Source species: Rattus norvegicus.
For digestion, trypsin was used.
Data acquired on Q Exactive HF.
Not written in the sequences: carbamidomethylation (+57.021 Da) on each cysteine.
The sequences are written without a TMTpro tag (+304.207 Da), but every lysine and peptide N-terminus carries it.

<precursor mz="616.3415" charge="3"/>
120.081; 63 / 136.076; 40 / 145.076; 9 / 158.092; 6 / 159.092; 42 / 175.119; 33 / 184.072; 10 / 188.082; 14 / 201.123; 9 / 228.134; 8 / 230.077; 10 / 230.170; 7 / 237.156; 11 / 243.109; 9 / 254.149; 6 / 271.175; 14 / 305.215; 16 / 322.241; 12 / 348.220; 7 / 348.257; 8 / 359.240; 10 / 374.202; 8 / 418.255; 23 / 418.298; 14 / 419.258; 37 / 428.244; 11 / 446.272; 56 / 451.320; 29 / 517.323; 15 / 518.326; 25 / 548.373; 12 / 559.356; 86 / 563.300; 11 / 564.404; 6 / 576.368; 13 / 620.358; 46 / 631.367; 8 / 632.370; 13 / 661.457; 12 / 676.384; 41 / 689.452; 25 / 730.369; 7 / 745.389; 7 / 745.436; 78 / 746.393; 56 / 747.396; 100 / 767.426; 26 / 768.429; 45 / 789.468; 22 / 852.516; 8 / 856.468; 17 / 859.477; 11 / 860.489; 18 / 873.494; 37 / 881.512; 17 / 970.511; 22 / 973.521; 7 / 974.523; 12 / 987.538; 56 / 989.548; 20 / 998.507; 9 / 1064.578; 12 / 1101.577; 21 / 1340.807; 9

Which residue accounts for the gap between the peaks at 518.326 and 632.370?
The separation is 114.044, consistent with asparagine (N) at residue mass 114.043.

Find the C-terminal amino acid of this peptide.
Arginine, R.

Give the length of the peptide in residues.
Number of residues: 13.

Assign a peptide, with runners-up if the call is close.
NVNDLNQWLSALR [99%]

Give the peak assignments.
747.396: b4; 559.356: y5; 745.436: y6; 446.272: y4; 987.538: y8; 159.092: immonium W; 873.494: y7; 419.258: b1; 175.119: y1; 518.326: b2; 970.511: y8-NH3; 856.468: y7-NH3; 305.215: tag ion; 271.175: y2-NH3; 632.370: b3; 974.523: b6; 428.244: y7-H2O^2; 230.077: int(ND); 359.240: y3; 243.109: int(NQ); 201.123: int(LS); 228.134: int(LN); 730.369: b4-NH3; 158.092: y1-NH3

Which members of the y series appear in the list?
y1, y3, y4, y5, y6, y7 and y8.

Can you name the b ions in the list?
b1, b2, b3, b4 and b6.